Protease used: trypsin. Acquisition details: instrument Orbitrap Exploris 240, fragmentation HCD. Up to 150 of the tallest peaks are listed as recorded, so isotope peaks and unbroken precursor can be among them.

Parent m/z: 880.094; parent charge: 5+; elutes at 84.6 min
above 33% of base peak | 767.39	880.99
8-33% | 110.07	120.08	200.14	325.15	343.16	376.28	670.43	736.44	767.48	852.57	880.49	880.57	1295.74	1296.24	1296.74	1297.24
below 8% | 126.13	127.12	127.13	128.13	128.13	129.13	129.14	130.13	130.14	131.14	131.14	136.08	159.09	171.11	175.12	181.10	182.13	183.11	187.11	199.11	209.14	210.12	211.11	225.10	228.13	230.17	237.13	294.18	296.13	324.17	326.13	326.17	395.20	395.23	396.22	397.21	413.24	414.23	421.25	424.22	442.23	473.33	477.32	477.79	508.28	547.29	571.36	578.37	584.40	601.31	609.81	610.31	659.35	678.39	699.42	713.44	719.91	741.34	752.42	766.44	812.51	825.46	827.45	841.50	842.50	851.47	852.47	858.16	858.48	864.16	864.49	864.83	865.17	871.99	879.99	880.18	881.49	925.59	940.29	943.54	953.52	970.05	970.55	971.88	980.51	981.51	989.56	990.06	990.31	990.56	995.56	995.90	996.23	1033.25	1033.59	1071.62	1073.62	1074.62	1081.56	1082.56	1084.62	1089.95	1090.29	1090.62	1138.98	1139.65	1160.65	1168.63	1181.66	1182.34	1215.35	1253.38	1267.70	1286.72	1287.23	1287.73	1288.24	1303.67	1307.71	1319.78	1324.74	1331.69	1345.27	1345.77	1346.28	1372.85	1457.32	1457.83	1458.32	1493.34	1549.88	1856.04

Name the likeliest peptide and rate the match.
QVDVPTLTGAFGILASHVPTLQVLRPGLVVVHTEDGTTTK(+229.16), 0.99

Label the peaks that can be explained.
| m/z | ion |
|---|---|
| 376.28 | y1 |
| 477.32 | y2 |
| 578.37 | y3 |
| 736.44 | y5 |
| 851.47 | y6 |
| 980.51 | y7 |
| 1081.56 | y8 |
| 609.81 | y9(2+) |
| 659.35 | y10(2+) |
| 970.05 | y16(2+) |
| 1295.74 | y22(2+) |
| 864.16 | y22(3+) |
| 1345.27 | y23(2+) |
| 1457.32 | y25(2+) |
| 971.88 | y25(3+) |
| 995.56 | y26(3+) |
| 1033.25 | y27(3+) |
| 1089.95 | y29(3+) |
| 1138.98 | y30(3+) |
| 1181.66 | y32(3+) |
| 1215.35 | y33(3+) |
| 1286.72 | y35(3+) |
| 228.13 | b2 |
| 343.16 | b3 |
| 442.23 | b4 |
| 1139.65 | b33(3+) |
| 210.12 | b2-H2O |
| 211.11 | b2-NH3 |
| 325.15 | b3-H2O |
| 326.13 | b3-NH3 |
| 424.22 | b4-H2O |
| 200.14 | a2 |
| 414.23 | a4 |
| 171.11 | int. GI |
| 181.10 | int. PT-H2O |
| 199.11 | int. PT |
| 209.14 | int. HV-CO |
| 225.10 | int. SH |
| 237.13 | int. HV |
| 296.13 | int. ASH |
| 324.17 | int. SHV |
| 395.20 | int. ASHV |
| 413.24 | int. PTLT |
| 110.07 | imm(H) |
| 120.08 | imm(F) |
| 230.17 | tag ion |
| 126.13 | reporter |
| 127.12 | reporter |
| 127.13 | reporter |
| 128.13 | reporter |
| 128.13 | reporter |
| 129.13 | reporter |
| 129.14 | reporter |
| 130.13 | reporter |
| 130.14 | reporter |
| 131.14 | reporter |
| 131.14 | reporter |
| 610.31 | y9(2+) isotope |
| 852.47 | y6 isotope |
| 864.49 | y22(3+) isotope |
| 864.83 | y22(3+) 2nd isotope |
| 865.17 | y22(3+) 3rd isotope |
| 970.55 | y16(2+) isotope |
| 981.51 | y7 isotope |
| 995.90 | y26(3+) isotope |
| 996.23 | y26(3+) 2nd isotope |
| 1033.59 | y27(3+) isotope |
| 1082.56 | y8 isotope |
| 1090.29 | y29(3+) isotope |
| 1090.62 | y29(3+) 2nd isotope |
| 1296.24 | y22(2+) isotope |
| 1296.74 | y22(2+) 2nd isotope |
| 1297.24 | y22(2+) 3rd isotope |
| 1345.77 | y23(2+) isotope |
| 1346.28 | y23(2+) 2nd isotope |
| 1457.83 | y25(2+) isotope |
| 1458.32 | y25(2+) 2nd isotope |

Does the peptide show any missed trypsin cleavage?
No missed cleavages.

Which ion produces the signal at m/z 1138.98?
It is y30(3+) at m/z 1138.98: the last 30 residues (FGILASHVPTLQVLRPGLVVVHTEDGTTTK), charge 3+.

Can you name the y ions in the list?
y1, y2, y3, y5, y6, y7, y8, y9, y10, y16, y22, y23, y25, y26, y27, y29, y30, y32, y33 and y35.